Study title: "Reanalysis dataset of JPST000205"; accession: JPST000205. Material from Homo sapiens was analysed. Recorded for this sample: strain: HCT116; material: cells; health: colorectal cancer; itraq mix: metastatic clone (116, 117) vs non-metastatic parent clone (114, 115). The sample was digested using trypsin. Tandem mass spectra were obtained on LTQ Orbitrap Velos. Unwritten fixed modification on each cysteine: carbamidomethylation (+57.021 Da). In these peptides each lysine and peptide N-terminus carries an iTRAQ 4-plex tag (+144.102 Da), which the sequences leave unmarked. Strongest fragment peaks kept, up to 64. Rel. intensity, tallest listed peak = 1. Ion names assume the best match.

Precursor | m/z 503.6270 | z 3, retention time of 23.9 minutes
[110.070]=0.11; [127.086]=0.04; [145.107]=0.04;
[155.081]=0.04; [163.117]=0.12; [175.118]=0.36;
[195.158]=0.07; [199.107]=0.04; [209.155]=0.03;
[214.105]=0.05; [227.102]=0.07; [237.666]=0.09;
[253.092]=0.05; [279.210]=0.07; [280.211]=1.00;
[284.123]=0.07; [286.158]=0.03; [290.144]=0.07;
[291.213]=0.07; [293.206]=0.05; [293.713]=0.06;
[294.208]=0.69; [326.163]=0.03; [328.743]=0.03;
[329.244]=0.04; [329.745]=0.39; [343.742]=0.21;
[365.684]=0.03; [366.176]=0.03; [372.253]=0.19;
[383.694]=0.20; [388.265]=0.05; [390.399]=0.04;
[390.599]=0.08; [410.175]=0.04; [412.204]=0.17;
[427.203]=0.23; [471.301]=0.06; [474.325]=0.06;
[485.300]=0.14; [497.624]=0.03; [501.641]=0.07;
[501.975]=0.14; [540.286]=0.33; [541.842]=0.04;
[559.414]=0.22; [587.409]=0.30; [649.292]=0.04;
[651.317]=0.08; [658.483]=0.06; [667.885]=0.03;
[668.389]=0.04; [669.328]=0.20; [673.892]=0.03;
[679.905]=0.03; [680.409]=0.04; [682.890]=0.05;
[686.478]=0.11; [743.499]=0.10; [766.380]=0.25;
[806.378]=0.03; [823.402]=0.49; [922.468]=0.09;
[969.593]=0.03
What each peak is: imm(H) = 110.070 | int(GP-CO) = 127.086 | int(GP) = 155.081 | y1 = 175.118 | int(PE-CO) = 199.107 | b1(2+) = 209.155 | y3(2+) = 214.105 | int(PE) = 227.102 | b2(2+) = 237.666 | int(HD) = 253.092 | int(GPE) = 284.123 | y2 = 290.144 | b3(2+) = 294.208 | y5-H2O(2+) = 326.163 | b4(2+) = 343.742 | int(LHD) = 366.176 | b5(2+) = 372.253 | y6(2+) = 383.694 | y3-NH3 = 410.175 | y7(2+) = 412.204 | y3 = 427.203 | b2 = 474.325 | b7(2+) = 485.300 | precursor-H2O(3+) = 497.624 | y4 = 540.286 | b8(2+) = 541.842 | a3 = 559.414 | b3 = 587.409 | y5-H2O = 651.317 | a4 = 658.483 | b10(2+) = 667.885 | b10(2+) M+1 = 668.389 | y5 = 669.328 | b4 = 686.478 | b5 = 743.499 | y6 = 766.380 | y7-NH3 = 806.378 | y7 = 823.402 | y8 = 922.468 | b7 = 969.593
Possible identities: {"KGLVGPELHDR": "99%"}
PTMs: only the fixed ones; Formula: C61[13C]6H113N19[15N]2O18; Precursor error: -8.1 ppm; Explained intensity: 68%; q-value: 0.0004; Precursor neutral mass: 1507.859 Da; Order not fixed by the main ion series: none